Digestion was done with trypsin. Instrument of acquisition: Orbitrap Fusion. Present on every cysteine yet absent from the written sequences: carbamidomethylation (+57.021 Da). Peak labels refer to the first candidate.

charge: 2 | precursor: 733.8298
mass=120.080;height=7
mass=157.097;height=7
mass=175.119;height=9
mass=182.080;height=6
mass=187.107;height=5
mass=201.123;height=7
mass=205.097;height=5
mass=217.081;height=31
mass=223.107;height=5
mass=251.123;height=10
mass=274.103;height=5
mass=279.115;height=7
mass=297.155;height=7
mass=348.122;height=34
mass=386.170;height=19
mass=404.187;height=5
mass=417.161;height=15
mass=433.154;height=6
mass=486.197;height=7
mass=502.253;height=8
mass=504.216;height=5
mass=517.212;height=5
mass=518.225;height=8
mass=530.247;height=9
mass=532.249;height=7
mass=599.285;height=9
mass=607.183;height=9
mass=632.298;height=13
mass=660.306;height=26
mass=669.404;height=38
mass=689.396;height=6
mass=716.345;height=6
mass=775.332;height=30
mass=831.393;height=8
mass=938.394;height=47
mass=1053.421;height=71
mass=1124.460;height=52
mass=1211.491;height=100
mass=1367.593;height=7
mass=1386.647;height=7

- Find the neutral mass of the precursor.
  First m/z − 1.00728, then × 2: 1465.645 Da.

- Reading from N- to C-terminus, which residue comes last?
  It is arginine (R).

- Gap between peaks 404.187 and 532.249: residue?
  The gap equals 128.062 and corresponds to glutamine (Q), which has a residue mass of 128.059.

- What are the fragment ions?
  y(1) +R: 175.119
y(3) +ND: 404.187
y(4) +Q: 532.249
y(5) +Q: 660.306
y(6) +D: 775.332
y(7) +Y: 938.394
y(8) +D: 1053.421
y(9) +A: 1124.460
y(10) +S: 1211.491
b(2) +VG: 157.097
VS internal: 187.107
SAD internal: 274.103
DQQN internal: 486.197

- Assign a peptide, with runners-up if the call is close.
  VGVSADYDQQNDR (confident)